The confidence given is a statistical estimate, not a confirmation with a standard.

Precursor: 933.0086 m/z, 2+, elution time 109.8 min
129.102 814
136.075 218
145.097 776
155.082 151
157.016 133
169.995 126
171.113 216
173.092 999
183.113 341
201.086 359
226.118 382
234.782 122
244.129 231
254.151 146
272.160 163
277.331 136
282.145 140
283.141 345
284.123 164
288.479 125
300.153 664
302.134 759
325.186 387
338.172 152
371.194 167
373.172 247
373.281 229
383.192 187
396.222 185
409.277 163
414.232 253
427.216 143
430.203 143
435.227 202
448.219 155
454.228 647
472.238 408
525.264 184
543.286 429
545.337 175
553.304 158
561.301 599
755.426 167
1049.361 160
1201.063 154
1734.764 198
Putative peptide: TAEVAVALMSSLFGDKLL
Estimated probability: 0.90
Lower-ranked matches: -
Chemical formula: C84H141N19O26S
Error: +0.6 ppm
Explained intensity: 48%
Observed mass: 1864.003 Da
Residues whose order the peaks leave open: T1-A2, V4-A5, V6-L8, M9-F13, G14-D15, K16-L18
Peaks accounted for:
- 145.097: a2
- 155.082: b2-H2O
- 173.092: b2
- 282.145: internal AEV-H2O
- 284.123: b3-H2O
- 300.153: internal AEV
- 302.134: b3
- 371.194: internal AEVA
- 373.281: y3
- 383.192: b4-H2O
- 414.232: internal GDKL
- 435.227: internal SSLF
- 448.219: internal FGDK
- 454.228: b5-H2O
- 472.238: b5
- 545.337: y5
- 553.304: b6-H2O
- 755.426: b8

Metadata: organism=Priestia megaterium NBRC 15308 = ATCC 14581. The study examines the expression of two isoleucyl-tRNA synthetase genes (ileS1, constitutive; ileS2, stress-induced and conferring mupirocin resistance) in Priestia megaterium. Cells were grown under control conditions and with mupirocin, and their proteomes were analysed. Conditions of this sample: strain: NBRC 15308 (ATCC 14581). Proteins were cut into peptides with trypsin. The mass spectrometer used for acquisition was Q Exactive.